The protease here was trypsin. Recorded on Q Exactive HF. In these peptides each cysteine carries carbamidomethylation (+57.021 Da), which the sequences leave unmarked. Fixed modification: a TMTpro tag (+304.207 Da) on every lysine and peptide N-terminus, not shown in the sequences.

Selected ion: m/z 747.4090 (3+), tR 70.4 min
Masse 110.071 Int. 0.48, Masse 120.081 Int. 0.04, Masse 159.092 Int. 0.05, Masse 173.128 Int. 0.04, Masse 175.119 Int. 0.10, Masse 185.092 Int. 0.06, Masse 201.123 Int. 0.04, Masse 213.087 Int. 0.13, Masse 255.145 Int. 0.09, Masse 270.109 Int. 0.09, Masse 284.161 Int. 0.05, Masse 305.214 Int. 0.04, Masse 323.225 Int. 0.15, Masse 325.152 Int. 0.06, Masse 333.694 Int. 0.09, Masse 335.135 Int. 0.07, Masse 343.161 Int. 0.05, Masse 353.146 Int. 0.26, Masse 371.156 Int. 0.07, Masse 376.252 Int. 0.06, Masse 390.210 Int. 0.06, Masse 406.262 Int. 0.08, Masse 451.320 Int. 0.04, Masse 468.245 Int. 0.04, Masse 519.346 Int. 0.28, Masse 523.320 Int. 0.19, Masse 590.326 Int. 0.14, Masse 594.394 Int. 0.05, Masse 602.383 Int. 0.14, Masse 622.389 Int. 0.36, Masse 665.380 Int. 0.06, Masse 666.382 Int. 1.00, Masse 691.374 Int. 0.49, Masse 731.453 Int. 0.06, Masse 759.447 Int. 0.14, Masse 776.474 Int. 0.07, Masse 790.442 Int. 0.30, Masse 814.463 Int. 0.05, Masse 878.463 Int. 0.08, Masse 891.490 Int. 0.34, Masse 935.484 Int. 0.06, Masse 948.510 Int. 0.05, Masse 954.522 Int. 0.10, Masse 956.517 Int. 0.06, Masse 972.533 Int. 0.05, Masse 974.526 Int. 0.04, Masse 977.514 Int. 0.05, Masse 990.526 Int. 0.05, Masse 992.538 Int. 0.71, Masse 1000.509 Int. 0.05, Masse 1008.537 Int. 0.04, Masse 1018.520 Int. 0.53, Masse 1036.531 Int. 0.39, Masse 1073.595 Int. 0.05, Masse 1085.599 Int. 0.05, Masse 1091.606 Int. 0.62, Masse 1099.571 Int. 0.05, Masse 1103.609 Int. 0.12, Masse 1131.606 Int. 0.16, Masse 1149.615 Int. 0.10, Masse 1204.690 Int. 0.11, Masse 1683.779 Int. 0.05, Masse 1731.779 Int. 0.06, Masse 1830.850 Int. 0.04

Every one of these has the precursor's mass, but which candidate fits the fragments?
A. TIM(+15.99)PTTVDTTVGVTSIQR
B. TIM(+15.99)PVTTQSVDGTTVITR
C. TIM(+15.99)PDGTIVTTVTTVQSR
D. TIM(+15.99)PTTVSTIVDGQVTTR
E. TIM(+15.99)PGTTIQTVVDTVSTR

Answer: C
A count of matched b and y ions gives 4 for A, 4 for B, 16 for C, 4 for D and 5 for E.

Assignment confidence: very strong, 99%
Labelled peaks:
m/z 173.128: internal-VT-CO
m/z 175.119: y1
m/z 185.092: internal-PD-CO
m/z 201.123: internal-VT
m/z 213.087: internal-PD
m/z 270.109: internal-PDG
m/z 305.214: whole tag
m/z 371.156: internal-PDGT
m/z 390.210: y3
m/z 406.262: b1
m/z 519.346: b2
m/z 590.326: y5
m/z 602.383: b3-CH4SO
m/z 666.382: b3
m/z 691.374: y6
m/z 790.442: y7
m/z 814.463: b5-CH4SO
m/z 878.463: b5
m/z 891.490: y8
m/z 935.484: b6
m/z 972.533: b7-CH4SO
m/z 974.526: y9-H2O
m/z 992.538: y9
m/z 1008.537: a7
m/z 1018.520: b7-H2O
m/z 1036.531: b7
m/z 1073.595: y10-H2O
m/z 1091.606: y10
m/z 1131.606: b8-H2O
m/z 1149.615: b8
m/z 1204.690: y11